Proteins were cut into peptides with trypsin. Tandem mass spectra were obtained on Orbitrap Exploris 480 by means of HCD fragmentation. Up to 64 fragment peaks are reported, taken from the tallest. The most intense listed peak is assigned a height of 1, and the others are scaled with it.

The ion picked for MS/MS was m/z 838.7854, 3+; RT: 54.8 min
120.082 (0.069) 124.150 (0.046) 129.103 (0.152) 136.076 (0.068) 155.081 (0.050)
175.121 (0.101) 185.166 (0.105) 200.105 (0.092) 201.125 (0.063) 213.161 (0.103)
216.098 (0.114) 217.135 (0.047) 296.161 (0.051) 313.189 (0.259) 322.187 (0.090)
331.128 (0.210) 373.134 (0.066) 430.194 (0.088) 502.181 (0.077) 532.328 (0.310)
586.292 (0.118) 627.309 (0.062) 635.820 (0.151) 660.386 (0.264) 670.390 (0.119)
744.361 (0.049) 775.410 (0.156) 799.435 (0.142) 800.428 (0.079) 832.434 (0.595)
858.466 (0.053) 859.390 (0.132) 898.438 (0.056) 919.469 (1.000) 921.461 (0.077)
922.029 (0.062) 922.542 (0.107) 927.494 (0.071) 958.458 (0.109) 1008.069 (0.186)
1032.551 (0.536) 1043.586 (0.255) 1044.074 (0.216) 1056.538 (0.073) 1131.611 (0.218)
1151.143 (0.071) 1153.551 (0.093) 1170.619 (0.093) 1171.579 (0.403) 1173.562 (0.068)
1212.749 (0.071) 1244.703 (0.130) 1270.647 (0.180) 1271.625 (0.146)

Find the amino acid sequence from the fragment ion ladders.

The 3+ precursor ion, m/z 838.7854, has neutral mass 2513.334 Da.

y series read C-terminus first; origin at water plus a proton (19.018):
y1 175.121: +156.103 = R
y2 322.187: +147.066 = F
y4 532.328: +210.141 = maybe L/I + P; order not shown
y5 660.386: +128.058 = Q
y6 775.410: +115.024 = D
y7 832.434: +57.024 = G
y8 919.469: +87.035 = S
y9 1032.551: +113.082 = L/I
y10 1131.611: +99.060 = V
y11 1244.703: +113.092 = L/I
Mass difference, last y ion to MH+: 1269.64 = a gap (residues unknown)

Starting from a proton (1.007), the b series reads from the N-terminus:
b2 200.105: +199.098 = maybe A + Q; order not shown
b3 313.189: +113.084 = L/I
b? 670.390: +357.201 = a gap (residues unknown)
b? 799.435: +129.045 = E
b? 927.494: +128.059 = maybe Q, or A + G; order not shown
b? 1056.538: +129.044 = E
b? 1171.579: +115.041 = D
b? 1270.647: +99.068 = V

Partial sequence: [199.098]L[357.201]E[128.059]EDVLVLSGDQ[210.141]FR. Read L as L or I.

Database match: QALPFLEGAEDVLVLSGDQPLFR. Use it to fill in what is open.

QA weighs 199.096, for the gap of 199.098.
PFL weighs 357.205, for the gap of 357.201.
GA weighs 128.059, for the gap of 128.059.
PL weighs 210.137, for the gap of 210.141.
The peptide's calculated mass is 2513.317 Da.

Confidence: 99%
Peak assignments: Imm-F at 120.082, y1 at 175.121, internal-VL-CO at 185.166, b2 at 200.105, internal-LS at 201.125, internal-VL at 213.161, b3-NH3 at 296.161, b3 at 313.189, y2 at 322.187, internal-GAED at 373.134, y4 at 532.328, y5 at 660.386, b6 at 670.390, y6 at 775.410, b7 at 799.435, y7 at 832.434, y16^2+ at 858.466, y8 at 919.469, b9 at 927.494, y9 at 1032.551, b10 at 1056.538, y10 at 1131.611, b11-H2O at 1153.551, b11 at 1171.579, y11 at 1244.703, b12 at 1270.647